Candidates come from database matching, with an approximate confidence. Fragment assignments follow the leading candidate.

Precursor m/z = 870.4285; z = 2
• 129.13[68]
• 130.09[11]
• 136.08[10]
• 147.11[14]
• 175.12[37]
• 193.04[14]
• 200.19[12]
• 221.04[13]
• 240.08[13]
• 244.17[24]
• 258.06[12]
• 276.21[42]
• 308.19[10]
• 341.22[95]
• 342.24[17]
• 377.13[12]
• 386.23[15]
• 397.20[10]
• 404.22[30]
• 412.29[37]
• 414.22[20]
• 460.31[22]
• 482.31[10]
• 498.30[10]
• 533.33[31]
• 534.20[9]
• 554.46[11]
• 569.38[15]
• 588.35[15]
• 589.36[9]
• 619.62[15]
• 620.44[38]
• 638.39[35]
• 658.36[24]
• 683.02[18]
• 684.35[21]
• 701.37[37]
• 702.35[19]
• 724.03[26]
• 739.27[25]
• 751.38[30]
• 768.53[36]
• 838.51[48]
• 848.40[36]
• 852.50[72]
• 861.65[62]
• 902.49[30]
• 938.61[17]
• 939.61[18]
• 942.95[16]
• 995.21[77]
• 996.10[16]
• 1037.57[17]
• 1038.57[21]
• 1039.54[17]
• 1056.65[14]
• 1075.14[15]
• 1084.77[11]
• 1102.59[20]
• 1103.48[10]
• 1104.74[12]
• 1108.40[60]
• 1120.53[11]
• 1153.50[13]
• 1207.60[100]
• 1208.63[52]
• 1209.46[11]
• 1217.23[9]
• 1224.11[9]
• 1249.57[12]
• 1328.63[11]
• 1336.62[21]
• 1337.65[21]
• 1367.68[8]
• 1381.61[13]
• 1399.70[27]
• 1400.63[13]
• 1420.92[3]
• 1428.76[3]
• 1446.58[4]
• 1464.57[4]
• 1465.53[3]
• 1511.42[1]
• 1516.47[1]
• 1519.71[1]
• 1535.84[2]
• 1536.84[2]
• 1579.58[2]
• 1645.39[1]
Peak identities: 129.13 is y1-18, 147.11 is y1, 244.17 is y2, 276.21 is b2, 341.22 is y3, 386.23 is b3-18, 404.22 is b3, 412.29 is y4, 533.33 is b4, 534.20 is b4+i, 638.39 is y6, 724.03 is y13-18^2, 751.38 is y7, 861.65 is parent-18^2, 1102.59 is b9, 1103.48 is b9+i, 1207.60 is y11, 1208.63 is y11+i, 1328.63 is b11, 1336.62 is y12, 1337.65 is y12+i, 1381.61 is b12-18, 1399.70 is b12, 1400.63 is b12+i, 1446.58 is y13-18, 1464.57 is y13, 1465.53 is y13+i
Top candidate: FKQEPEDDLPEAPPK, probability 99%
Molecular formula: C78H118N18O27
Monoisotopic mass: 1738.8414 Da
Error: +0.6 ppm
Intensity explained: 42%
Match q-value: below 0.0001
Taxon: Mus musculus
Precursor neutral mass: 1738.842 Da

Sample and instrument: Organism(s): Mus musculus. Sample details: strain: TX1072 female embryonic stem cell line or derived clone; material: embryonic stem cell nuclear extract; extract: anti-FLAG immunoprecipitation, on-bead digest. Proteins were cut into peptides with trypsin. Fragmentation by HCD; spectra measured on Orbitrap Fusion. Low-resolution MS/MS; allow 0.5 m/z on fragment masses.